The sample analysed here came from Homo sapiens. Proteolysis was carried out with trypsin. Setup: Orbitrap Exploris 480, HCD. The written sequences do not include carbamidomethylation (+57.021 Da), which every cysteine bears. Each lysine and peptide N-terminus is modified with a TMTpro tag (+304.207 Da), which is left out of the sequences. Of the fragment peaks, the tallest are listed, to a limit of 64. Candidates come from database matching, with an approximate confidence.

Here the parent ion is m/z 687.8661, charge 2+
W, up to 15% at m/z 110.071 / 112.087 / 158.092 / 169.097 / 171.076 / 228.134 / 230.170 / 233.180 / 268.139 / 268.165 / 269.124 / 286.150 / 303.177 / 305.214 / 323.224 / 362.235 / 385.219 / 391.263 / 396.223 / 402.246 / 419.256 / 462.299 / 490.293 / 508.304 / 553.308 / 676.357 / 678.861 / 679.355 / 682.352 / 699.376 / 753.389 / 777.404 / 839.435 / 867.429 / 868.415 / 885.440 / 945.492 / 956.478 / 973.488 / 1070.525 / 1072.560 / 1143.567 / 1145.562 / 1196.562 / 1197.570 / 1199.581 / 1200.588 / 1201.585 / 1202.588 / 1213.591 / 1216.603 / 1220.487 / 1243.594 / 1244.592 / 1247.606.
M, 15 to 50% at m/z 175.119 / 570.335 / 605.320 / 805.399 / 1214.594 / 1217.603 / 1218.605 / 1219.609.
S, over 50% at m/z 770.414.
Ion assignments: 175.119: y1; 303.177: y2; 402.246: y3; 570.335: y5; 699.376: y6; 770.414: y7; 885.440: y8; 956.478: y9; 419.256: b1; 490.293: b2; 605.320: b3; 676.357: b4; 805.399: b5; 973.488: b7; 1072.560: b8; 158.092: y1-NH3; 286.150: y2-NH3; 385.219: y3-NH3; 553.308: y5-NH3; 682.352: y6-NH3; 753.389: y7-NH3; 867.429: y8-H2O; 868.415: y8-NH3; 391.263: a1; 462.299: a2; 777.404: a5; 945.492: a7; 678.861: precursor-H2O^2; 679.355: precursor-NH3^2; 169.097: PA internal; 228.134: VQ internal; 268.165: PAV internal; 396.223: PAVQ internal; 112.087: Imm-R-NH3; 305.214: intact tag
Possible sequences:
* NAN[Deamidated]AEPAVQR | 99%
Elemental formula: C51[13C]7H96N16[15N]2O20; Matched intensity: 63%; Bond coverage: 8 of 9; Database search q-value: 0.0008; Protein: CD99 antigen (CD99, P14209); Taxon: Homo sapiens; Order taken from the database: P6-A7